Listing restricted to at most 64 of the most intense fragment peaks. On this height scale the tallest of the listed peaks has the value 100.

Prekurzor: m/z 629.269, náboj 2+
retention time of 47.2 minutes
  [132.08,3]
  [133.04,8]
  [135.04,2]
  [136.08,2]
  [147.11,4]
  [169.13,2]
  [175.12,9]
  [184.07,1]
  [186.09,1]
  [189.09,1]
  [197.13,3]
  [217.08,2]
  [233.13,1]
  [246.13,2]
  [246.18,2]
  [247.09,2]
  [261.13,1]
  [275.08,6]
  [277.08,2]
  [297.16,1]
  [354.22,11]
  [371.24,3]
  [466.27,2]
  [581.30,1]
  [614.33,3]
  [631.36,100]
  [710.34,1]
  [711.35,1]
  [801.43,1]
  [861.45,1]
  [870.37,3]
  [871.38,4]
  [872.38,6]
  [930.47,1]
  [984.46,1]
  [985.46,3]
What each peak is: 133.04 imm. C(cam), 136.08 imm. Y, 147.11 y1, 246.18 y2, 247.09 a3, 275.08 b3, 466.27 y4, 581.30 y5, 710.34 y6, 870.37 y7
Sequence: GGC(+57.02)LC(+57.02)EDGYVK 0.90
Share of listed intensity explained: 15%
Bond coverage: 7 of 10
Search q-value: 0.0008
From protein: Zonadhesin-like (A0A8R2R4Q9)
Location: 3502-3512
Taxon: Bombyx mori
Observed mass: 1256.523 Da
Residues the ladder does not order: G1-C3, G8-Y9

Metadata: Species of origin: Bombyx mori. Cleavage enzyme: trypsin. MS/MS on Orbitrap Exploris 480, fragmentation by HCD.